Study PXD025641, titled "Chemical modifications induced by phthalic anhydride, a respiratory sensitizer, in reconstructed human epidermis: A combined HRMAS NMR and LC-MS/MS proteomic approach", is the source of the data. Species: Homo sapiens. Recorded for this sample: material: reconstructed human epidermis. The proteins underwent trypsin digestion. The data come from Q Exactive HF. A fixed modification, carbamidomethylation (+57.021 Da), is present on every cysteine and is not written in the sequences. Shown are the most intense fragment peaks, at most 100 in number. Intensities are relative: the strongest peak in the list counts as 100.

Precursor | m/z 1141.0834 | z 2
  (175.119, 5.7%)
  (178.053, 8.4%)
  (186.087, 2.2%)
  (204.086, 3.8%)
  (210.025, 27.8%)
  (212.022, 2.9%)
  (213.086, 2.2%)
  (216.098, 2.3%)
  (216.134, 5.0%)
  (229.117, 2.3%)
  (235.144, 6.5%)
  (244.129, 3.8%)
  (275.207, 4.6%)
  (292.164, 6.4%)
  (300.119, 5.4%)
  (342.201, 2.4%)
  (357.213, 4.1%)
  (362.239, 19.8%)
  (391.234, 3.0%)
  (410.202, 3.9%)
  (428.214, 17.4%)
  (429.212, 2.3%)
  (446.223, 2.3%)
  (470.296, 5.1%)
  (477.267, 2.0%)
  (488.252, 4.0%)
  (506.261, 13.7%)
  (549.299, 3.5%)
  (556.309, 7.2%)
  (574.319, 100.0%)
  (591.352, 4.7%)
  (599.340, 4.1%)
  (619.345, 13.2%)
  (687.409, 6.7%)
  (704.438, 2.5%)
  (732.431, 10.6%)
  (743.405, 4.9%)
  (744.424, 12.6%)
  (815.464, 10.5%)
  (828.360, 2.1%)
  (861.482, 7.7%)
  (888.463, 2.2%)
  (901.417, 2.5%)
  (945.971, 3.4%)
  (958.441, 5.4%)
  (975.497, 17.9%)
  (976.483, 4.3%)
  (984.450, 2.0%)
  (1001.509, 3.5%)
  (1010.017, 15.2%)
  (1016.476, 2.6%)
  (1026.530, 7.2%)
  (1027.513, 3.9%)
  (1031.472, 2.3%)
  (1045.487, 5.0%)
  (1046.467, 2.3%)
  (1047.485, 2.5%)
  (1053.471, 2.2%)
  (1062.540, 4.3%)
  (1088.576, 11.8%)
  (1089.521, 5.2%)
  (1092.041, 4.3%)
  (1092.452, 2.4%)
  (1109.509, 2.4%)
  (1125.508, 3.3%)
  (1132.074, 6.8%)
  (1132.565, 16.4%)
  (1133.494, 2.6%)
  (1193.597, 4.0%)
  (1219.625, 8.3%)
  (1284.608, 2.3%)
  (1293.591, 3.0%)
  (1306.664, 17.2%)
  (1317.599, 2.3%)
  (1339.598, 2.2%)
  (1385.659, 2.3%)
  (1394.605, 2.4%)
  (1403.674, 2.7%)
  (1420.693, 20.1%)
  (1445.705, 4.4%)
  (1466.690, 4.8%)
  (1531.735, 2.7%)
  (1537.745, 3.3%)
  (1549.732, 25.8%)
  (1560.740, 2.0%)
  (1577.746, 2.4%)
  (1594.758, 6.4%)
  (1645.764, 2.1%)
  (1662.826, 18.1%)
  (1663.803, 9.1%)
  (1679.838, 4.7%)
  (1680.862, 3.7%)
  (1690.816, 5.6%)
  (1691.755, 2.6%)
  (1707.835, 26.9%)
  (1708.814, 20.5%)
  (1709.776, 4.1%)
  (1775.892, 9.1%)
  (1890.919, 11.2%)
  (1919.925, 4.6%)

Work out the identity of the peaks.
213.086 -> internal PD, 216.134 -> internal SK, 229.117 -> internal DL, 235.144 -> a2, 244.129 -> internal KD, 275.207 -> y2, 292.164 -> internal YK, 300.119 -> internal PDS, 342.201 -> internal DLL, 357.213 -> internal KDL, 362.239 -> y3, 391.234 -> b3, 428.214 -> internal PDSK, 470.296 -> internal KDLL, 477.267 -> y4, 488.252 -> b4-H2O, 506.261 -> b4, 556.309 -> y5-H2O, 574.319 -> y5, 591.352 -> a5, 619.345 -> b5, 687.409 -> y6, 704.438 -> a6, 732.431 -> b6, 744.424 -> y7, 815.464 -> y8, 861.482 -> b7, 888.463 -> y16(2+), 945.971 -> y17(2+), 1001.509 -> y18-NH3(2+), 1010.017 -> y18(2+), 1062.540 -> b9, 1088.576 -> y10, 1132.074 -> precursor-H2O(2+), 1132.565 -> precursor-NH3(2+), 1193.597 -> b10, 1219.625 -> y11, 1306.664 -> b11, 1403.674 -> y13-NH3, 1420.693 -> y13, 1466.690 -> b12, 1531.735 -> y14-H2O, 1537.745 -> b13, 1549.732 -> y14, 1577.746 -> b14-NH3, 1594.758 -> b14, 1662.826 -> y15, 1690.816 -> b15-NH3, 1707.835 -> b15, 1775.892 -> y16, 1890.919 -> y17, 1919.925 -> b17

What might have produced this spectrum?
1) VYKDLLENSMLCAGIPDSKK (prob. 0.99)

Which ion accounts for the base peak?
The ion observed at m/z 574.319 is y5. It represents the last 5 residues (PDSKK), charge 1+.

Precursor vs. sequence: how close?
From the calculated m/z, 1141.0820, an error of +1.3 ppm follows.

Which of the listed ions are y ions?
y2, y3, y4, y5, y6, y7, y8, y10, y11, y13, y14, y15, y16, y17 and y18.

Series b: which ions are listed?
b3, b4, b5, b6, b7, b9, b10, b11, b12, b13, b14, b15 and b17.